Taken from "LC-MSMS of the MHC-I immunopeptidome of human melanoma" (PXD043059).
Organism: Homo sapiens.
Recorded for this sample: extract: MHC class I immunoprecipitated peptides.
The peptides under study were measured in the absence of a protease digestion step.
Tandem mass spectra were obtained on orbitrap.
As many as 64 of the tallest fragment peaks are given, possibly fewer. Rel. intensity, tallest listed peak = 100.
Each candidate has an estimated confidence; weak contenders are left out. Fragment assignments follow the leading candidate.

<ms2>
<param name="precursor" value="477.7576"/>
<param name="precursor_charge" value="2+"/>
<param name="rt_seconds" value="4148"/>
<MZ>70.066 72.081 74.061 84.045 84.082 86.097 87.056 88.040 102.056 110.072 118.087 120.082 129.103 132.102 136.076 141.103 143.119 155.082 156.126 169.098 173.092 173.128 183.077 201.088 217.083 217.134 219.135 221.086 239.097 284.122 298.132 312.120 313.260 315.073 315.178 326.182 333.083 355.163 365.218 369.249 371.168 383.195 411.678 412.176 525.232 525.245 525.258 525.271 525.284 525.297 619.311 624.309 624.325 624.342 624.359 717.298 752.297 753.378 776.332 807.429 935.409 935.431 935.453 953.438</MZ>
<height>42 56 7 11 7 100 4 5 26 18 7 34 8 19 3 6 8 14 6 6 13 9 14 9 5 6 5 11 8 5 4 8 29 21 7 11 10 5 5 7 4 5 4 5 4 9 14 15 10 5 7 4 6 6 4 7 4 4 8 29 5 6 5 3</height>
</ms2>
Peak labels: Imm-P at 70.07, Imm-V at 72.08, Imm-L/I at 86.10, Imm-D at 88.04, Imm-H at 110.07, Imm-F at 120.08, y1 at 132.10, internal PA-28 at 141.10, internal PA at 169.10, a2 at 217.13, internal PAD at 284.12, y3 at 326.18, internal PADV at 383.20, y8 at 807.43
What it could be:
1. FPADVVHGI [0.70]
2. something unlisted [0.30]